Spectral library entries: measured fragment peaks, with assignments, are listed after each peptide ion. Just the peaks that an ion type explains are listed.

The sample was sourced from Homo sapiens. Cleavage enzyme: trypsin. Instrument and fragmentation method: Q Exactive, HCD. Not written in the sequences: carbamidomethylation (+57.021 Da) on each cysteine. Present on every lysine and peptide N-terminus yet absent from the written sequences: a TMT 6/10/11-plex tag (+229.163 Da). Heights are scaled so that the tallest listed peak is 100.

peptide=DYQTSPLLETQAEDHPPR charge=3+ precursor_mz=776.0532
175.119 16 y1
183.149 15 int(PL-CO)
211.144 13 int(PL)
215.139 3 int(LE-CO)
230.113 7 int(QT)
230.170 10 whole tag
235.118 2 int(HP)
243.134 3 int(LE)
254.161 2 y2-H2O
272.171 9 y2
324.228 4 int(PLL)
345.198 15 b1
351.214 4 y3-H2O
352.197 10 y3-NH3
369.224 55 y3
453.269 2 int(PLLE)
480.265 7 a2
488.273 4 y4-H2O
506.283 100 y4
508.261 23 b2
525.752 3 y9(2+)
608.322 4 a3
621.313 3 y5
636.318 31 b3
719.356 11 b4-H2O
737.368 28 b4
750.353 9 y6
796.404 10 a5
806.388 42 b5-H2O
821.390 20 y7
824.398 55 b5
921.456 3 b6
932.422 4 y8-NH3
949.448 9 y8
1006.539 7 a7
1034.534 36 b7
1050.494 19 y9
1161.521 4 y10-H2O
1179.536 17 y10
1276.671 3 b9
1292.615 7 y11
1502.759 3 y13
Posterior probability: 0.99

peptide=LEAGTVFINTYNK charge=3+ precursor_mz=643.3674
120.081 80 immonium F
136.076 14 immonium Y
188.103 4 int(NT-CO)
198.087 6 int(NT-H2O)
216.098 10 int(NT)
228.134 4 int(IN)
230.170 78 whole tag
233.164 12 int(FI-CO)
261.159 4 int(FI)
315.259 7 a1
343.254 12 b1
376.275 51 y1
472.296 25 b2
473.292 14 y2-NH3
490.318 78 y2
515.341 3 a3
543.334 12 b3
600.354 27 b4
653.381 47 y3
673.408 23 a5
683.392 45 b5-H2O
701.402 100 b5
754.427 21 y4
772.476 16 a6
782.459 28 b6-H2O
800.471 97 b6
850.459 10 y5-H2O
851.447 19 y5-NH3
868.472 24 y5
919.545 12 a7
947.539 57 b7
964.534 4 y6-NH3
1060.618 6 b8
Posterior probability: 0.99

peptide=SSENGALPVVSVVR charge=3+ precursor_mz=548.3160
158.092 5 y1-NH3
159.113 2 int(VS-CO)
169.134 40 int(PV-CO)
175.119 22 y1
187.108 6 int(VS)
197.129 26 int(PV)
211.145 2 int(LP)
230.170 26 whole tag
257.161 9 y2-NH3
268.165 5 int(VVS-H2O)
274.187 2 y2
286.176 5 int(VVS)
289.207 3 a1
296.197 11 int(PVV)
317.202 7 b1
373.255 2 y3
376.239 2 a2
378.242 8 y7(2+)
383.229 7 int(PVVS)
386.222 3 b2-H2O
404.235 7 b2
460.287 19 y4
505.283 7 a3
533.277 24 b3
542.328 2 y5-NH3
559.356 48 y5
619.323 2 a4
647.320 14 b4
658.425 23 y6
676.346 8 a5
686.332 5 b5-H2O
704.341 86 b5
737.462 4 y7-H2O
738.454 2 y7-NH3
747.383 46 a6
755.477 100 y7
758.353 6 b6-NH3
775.378 80 b6
860.466 4 a7
868.561 6 y8
888.462 10 b7
Posterior probability: 0.99

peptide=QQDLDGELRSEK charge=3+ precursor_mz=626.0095
230.170 100 whole tag
330.234 10 a1
358.228 18 b1
376.276 49 y1
431.271 51 y5(2+)
486.288 15 b2
505.318 5 y2
524.303 69 y7(2+)
592.350 23 y3
601.314 33 b3
638.358 21 y9(2+)
731.429 12 y4-NH3
751.384 13 y11-NH3(2+)
829.424 34 b5
886.454 4 b6
987.490 4 a7
1015.490 18 b7
Posterior probability: 0.99